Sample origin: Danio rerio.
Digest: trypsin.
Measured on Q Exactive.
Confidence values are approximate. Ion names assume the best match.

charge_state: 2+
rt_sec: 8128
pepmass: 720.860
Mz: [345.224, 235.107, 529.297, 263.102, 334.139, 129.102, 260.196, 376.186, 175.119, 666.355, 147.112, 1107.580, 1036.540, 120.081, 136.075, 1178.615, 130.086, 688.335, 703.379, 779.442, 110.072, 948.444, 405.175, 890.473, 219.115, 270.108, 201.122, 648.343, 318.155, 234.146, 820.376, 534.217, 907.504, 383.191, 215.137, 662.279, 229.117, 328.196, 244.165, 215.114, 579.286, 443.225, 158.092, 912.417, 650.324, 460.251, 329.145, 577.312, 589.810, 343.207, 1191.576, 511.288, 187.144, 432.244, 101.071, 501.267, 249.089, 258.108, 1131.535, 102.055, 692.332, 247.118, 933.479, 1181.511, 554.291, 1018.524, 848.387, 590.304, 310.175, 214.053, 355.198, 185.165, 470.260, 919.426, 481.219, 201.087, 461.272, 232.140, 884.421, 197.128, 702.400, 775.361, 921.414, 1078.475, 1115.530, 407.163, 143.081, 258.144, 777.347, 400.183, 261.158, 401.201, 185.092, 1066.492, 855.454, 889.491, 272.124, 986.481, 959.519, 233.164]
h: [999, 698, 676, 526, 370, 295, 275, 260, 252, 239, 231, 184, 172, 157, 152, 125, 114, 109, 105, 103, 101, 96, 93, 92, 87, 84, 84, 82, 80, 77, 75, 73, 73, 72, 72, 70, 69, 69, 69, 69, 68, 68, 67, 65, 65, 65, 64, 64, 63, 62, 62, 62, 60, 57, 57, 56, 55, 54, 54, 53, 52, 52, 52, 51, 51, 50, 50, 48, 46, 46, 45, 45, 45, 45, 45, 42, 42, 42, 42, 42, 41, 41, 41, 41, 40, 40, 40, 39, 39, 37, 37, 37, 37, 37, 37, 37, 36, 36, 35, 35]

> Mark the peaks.
- 147.112: y1
- 260.196: y2
- 432.244: y4
- 529.297: y5
- 666.355: y6
- 779.442: y7
- 907.504: y8
- 1036.540: y9
- 1107.580: y10
- 554.291: y10²⁺
- 1178.615: y11
- 589.810: y11²⁺
- 263.102: b2
- 334.139: b3
- 405.175: b4
- 534.217: b5
- 662.279: b6
- 775.361: b7
- 912.417: b8
- 1066.492: b10
- 1181.511: b11
- 129.102: y1-H2O
- 130.086: y1-NH3
- 511.288: y5-H2O
- 648.343: y6-H2O
- 889.491: y8-H2O
- 890.473: y8-NH3
- 1018.524: y9-H2O
- 235.107: a2
- 884.421: a8
- 143.081: internal AA
- 201.087: internal AE
- 201.122: internal DL-CO
- 229.117: internal DL
- 258.108: internal EQ
- 270.108: internal PGD
- 272.124: internal AAE
- 329.145: internal AEQ
- 383.191: internal PGDL
- 400.183: internal AAEQ
- 407.163: internal HPGD
- 101.071: Q immonium
- 102.055: E immonium
- 110.072: H immonium
- 120.081: F immonium

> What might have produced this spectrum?
DFAAEQIHPGDLK
Assignment confidence: 0.99
Alternatives: n/a
Likely interfering peptide: M[Oxidation]VDM[Oxidation]LQDSFPAR [z=2] - y1 175.119, y3 343.207, y5 577.312, y6 692.332, y8 933.479